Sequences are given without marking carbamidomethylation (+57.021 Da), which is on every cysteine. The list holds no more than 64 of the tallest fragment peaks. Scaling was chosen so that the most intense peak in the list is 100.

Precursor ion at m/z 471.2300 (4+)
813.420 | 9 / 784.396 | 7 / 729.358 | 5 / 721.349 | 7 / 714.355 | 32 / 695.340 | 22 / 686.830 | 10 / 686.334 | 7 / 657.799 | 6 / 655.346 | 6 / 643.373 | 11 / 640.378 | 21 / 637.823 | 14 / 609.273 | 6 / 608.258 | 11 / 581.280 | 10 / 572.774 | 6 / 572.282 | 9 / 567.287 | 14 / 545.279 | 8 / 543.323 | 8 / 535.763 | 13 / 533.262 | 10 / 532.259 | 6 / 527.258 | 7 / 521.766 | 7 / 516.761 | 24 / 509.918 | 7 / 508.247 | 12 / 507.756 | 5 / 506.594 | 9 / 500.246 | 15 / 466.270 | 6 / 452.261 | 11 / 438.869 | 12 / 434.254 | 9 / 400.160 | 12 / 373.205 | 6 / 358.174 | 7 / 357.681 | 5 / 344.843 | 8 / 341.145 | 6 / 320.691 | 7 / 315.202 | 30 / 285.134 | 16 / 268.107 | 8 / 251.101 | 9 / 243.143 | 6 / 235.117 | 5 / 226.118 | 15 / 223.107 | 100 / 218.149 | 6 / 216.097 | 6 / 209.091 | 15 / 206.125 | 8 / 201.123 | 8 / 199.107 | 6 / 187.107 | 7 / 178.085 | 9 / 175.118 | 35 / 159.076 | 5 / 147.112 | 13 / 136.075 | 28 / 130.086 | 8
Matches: {"SYNKDLESAEERRER": "very high, 99%"}
Precursor mass error: -3.6 ppm; Explained intensity: 44%; From protein: 26S proteasome non-ATPase regulatory subunit 3 (PSMD3, O43242); Precursor neutral mass: 1880.891 Da; Stretches of unproven order: S1-Y2, S8-E10, R12-E14
Peak identities:
imm Y: 136.075
internal SA: 159.076
y1: 175.118
y4+++: 206.125
a2: 223.107
internal NK: 243.143
b2: 251.101
y8+++: 344.843
y5++: 373.205
y12+++: 506.594
y8-H2O++: 507.756
y8-NH3++: 508.247
y8++: 516.761
y9-H2O++: 572.282
y9-NH3++: 572.774
y9++: 581.280
y10++: 637.823
y11-H2O++: 686.334
y11-NH3++: 686.830
y11++: 695.340
b6: 721.349

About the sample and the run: The specimen is from Homo sapiens. Experimental condition: material: cultured cells; fraction: HILIC fraction 13. Peptides were produced with trypsin as the protease. Fragmentation by HCD.